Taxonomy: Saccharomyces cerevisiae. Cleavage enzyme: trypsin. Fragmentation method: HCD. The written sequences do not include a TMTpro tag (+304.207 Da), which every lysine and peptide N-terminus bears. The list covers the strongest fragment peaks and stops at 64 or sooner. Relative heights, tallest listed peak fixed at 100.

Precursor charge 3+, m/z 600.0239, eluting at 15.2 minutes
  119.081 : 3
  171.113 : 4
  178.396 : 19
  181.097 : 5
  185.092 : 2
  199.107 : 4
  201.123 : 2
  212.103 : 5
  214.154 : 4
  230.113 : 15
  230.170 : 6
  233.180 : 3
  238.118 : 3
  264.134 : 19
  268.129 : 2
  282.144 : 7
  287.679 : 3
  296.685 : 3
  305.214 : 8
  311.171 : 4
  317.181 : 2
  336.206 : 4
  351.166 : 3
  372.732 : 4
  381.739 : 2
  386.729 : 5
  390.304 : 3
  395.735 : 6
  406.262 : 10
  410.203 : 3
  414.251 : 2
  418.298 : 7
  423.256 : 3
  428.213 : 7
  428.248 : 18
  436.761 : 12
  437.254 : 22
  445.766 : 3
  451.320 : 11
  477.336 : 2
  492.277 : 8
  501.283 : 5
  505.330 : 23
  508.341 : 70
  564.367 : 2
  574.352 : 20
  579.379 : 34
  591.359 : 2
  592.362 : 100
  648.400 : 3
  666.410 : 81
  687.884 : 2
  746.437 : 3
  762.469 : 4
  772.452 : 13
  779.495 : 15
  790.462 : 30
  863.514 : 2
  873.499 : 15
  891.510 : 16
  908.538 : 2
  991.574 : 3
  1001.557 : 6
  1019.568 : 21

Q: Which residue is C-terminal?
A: The residue is lysine (K).

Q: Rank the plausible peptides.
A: TVSPTTQISAGK
Confidence: near certain, 99%

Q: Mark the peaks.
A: 451.320 = y1 +K, 508.341 = y2 +G, 579.379 = y3 +A, 666.410 = y4 +S, 779.495 = y5 +I, 406.262 = b1 +T, 505.330 = b2 +V, 592.362 = b3 +S, 790.462 = b5 +PT, 891.510 = b6 +T, 1019.568 = b7 +Q, 648.400 = y4-H2O, 762.469 = y5-NH3, 381.739 = y5-NH3++, 445.766 = y6-NH3++, 991.574 = y7-NH3, 574.352 = b3-H2O, 772.452 = b5-H2O, 873.499 = b6-H2O, 1001.557 = b7-H2O, 477.336 = a2, 564.367 = a3, 863.514 = a6, 171.113 = internal PT-CO, 181.097 = internal PT-H2O, 185.092 = internal SP, 199.107 = internal PT, 201.123 = internal IS, 212.103 = internal TQ-H2O, 230.113 = internal TQ, 428.213 = internal PTTQ, 305.214 = intact tag